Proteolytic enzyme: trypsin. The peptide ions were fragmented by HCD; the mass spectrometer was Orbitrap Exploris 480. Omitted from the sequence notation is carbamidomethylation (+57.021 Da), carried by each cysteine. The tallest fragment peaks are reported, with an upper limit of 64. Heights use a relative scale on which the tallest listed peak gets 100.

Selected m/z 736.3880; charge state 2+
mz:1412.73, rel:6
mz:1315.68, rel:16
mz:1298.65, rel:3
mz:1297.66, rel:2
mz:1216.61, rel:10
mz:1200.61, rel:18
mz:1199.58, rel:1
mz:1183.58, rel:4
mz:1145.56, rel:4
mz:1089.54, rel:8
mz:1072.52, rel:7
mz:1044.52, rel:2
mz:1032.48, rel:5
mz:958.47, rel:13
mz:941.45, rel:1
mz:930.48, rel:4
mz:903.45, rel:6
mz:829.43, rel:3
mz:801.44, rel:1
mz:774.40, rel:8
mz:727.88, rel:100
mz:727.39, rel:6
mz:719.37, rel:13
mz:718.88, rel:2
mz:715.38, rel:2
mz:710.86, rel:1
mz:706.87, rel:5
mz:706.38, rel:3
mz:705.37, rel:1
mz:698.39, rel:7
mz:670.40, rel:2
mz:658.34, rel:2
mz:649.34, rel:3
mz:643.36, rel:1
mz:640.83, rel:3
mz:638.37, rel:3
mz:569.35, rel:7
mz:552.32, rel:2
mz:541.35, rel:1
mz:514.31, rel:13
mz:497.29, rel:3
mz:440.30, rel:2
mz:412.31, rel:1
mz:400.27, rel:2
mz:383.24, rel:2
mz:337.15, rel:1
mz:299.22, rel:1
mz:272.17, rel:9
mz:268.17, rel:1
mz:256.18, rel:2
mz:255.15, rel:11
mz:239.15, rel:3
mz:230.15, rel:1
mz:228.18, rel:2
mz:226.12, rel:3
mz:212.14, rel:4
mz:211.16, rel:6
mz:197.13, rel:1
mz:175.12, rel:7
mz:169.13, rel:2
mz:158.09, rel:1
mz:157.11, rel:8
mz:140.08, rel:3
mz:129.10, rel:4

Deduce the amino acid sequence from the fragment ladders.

From precursor m/z 736.3880 and charge 2+, the neutral mass comes to 1470.761 Da.

Reading the y ions from the C-terminus, with water plus a proton (19.018) as the start:
y1 175.12: +156.10 = R
y2 272.17: +97.05 = P
y3 400.27: +128.10 = K
y4 514.31: +114.04 = N
y5 643.36: +129.05 = E
y6 774.40: +131.04 = M
y7 903.45: +129.05 = E
y8 1032.48: +129.03 = E
y9 1145.56: +113.08 = L/I
y10 1216.61: +71.05 = A
y11 1315.68: +99.07 = V
Gap between the last y ion and the whole peptide (MH+): 156.09 = R

The b-ion series, read from the N-terminus, with a start of 1.007 (one proton):
b2 256.18: +255.17 = perhaps R + V (order unknown)
b4 440.30: +184.12 = perhaps A + L/I (order unknown)
b5 569.35: +129.05 = E
b6 698.39: +129.04 = E
b7 829.43: +131.04 = M
b8 958.47: +129.04 = E
b9 1072.52: +114.05 = N
b10 1200.61: +128.09 = K
b11 1297.66: +97.05 = P
What is left from the last b ion to MH+ less water: 156.10 = R

Match: RVALEEMENKPR, calculated mass 1470.761 Da. The steps do not tell L from I, so the letters chosen there are not shown by the ladders.

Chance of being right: 0.99
Fragment matches:
175.12  y1
272.17  y2
400.27  y3
514.31  y4
643.36  y5
774.40  y6
903.45  y7
1032.48  y8
1145.56  y9
1216.61  y10
1315.68  y11
658.34  y11 2+
256.18  b2
440.30  b4
569.35  b5
698.39  b6
829.43  b7
958.47  b8
1072.52  b9
1200.61  b10
1297.66  b11
649.34  b11 2+
157.11  y1-H2O
158.09  y1-NH3
255.15  y2-NH3
383.24  y3-NH3
497.29  y4-NH3
1199.58  y10-NH3
1298.65  y11-NH3
239.15  b2-NH3
552.32  b5-NH3
941.45  b8-NH3
1183.58  b10-NH3
640.83  b11-NH3 2+
228.18  a2
299.22  a3
412.31  a4
541.35  a5
670.40  a6
801.44  a7
930.48  a8
1044.52  a9
727.39  precursor-H2O 2+
727.88  precursor-NH3 2+